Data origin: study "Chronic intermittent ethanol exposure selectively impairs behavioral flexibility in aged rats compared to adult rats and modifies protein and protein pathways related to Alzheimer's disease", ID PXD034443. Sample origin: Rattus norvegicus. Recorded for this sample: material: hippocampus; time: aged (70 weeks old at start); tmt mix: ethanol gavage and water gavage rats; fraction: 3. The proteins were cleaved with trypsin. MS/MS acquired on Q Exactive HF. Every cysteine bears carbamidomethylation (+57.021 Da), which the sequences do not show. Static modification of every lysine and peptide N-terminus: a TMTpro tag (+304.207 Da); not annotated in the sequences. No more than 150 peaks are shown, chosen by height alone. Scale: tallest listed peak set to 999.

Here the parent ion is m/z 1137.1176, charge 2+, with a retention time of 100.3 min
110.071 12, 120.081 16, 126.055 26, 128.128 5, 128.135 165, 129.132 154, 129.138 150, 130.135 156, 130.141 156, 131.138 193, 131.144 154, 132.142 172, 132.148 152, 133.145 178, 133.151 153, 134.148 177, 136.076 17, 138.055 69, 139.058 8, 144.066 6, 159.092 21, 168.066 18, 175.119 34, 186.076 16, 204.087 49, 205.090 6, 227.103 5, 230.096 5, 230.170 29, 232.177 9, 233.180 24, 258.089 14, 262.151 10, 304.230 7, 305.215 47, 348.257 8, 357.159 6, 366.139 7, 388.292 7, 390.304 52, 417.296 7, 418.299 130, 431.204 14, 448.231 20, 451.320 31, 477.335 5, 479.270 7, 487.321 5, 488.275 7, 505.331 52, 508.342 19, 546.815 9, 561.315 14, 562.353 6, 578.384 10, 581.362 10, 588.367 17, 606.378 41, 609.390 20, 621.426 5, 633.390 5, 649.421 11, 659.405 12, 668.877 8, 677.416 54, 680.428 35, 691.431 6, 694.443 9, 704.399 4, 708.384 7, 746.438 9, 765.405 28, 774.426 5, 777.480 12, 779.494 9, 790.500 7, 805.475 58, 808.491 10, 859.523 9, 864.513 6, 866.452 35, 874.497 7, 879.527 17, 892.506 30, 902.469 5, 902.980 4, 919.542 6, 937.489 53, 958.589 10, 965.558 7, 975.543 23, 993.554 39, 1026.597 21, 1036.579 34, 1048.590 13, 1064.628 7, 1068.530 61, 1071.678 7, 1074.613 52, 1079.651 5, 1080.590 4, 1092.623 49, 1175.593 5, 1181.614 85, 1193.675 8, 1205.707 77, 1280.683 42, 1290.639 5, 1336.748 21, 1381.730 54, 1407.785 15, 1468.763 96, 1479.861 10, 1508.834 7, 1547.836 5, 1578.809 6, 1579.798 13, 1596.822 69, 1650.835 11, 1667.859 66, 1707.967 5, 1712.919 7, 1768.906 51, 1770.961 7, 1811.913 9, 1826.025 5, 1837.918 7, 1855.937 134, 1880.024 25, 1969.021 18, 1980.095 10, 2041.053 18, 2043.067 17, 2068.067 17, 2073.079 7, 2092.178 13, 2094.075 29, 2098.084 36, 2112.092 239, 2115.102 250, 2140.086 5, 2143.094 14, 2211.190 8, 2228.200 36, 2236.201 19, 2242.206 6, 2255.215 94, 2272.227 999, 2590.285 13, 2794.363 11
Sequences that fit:
- LSTAQSTVLMATGFIWSR (0.99)
Calculated mass: 2272.2210 Da
Matched intensity: 59%
Bonds covered: 17 of 17
Protein's organism: Rattus norvegicus
Measured neutral mass: 2272.221 Da
Stretches of unproven order: none
Ion assignments:
ion	m/z
y1+	175.119
y2+	262.151
y3+	448.231
y4+	561.315
y5+	708.384
y6+	765.405
y7+	866.452
y8+	937.489
y9+	1068.530
y10+	1181.614
y11+	1280.683
y12+	1381.730
y13+	1468.763
y14+	1596.822
y15+	1667.859
y16+	1768.906
y17+	1855.937
b1+	418.299
b2+	505.331
b3+	606.378
b4+	677.416
b5+	805.475
b6+	892.506
b7+	993.554
b8+	1092.623
b9+	1205.707
b10+	1336.748
b11+	1407.785
b12+	1508.834
b14+	1712.919
y3-NH3+	431.204
y14-H2O+	1578.809
y14-NH3+	1579.798
y15-NH3+	1650.835
y17-H2O+	1837.918
b2-H2O+	487.321
b3-H2O+	588.367
b4-H2O+	659.405
b6-H2O+	874.497
b7-H2O+	975.543
b8-H2O+	1074.613
b13-H2O+	1547.836
a1+	390.304
a2+	477.335
a3+	578.384
a4+	649.421
a5+	777.480
a6+	864.513
a7+	965.558
a8+	1064.628
immonium F	120.081
immonium W	159.092
cleaved tag	305.215
reporter	128.128
reporter	128.135
reporter	129.132
reporter	129.138
reporter	130.135
reporter	130.141
reporter	131.138
reporter	131.144
reporter	132.142
reporter	132.148
reporter	133.145
reporter	133.151
reporter	134.148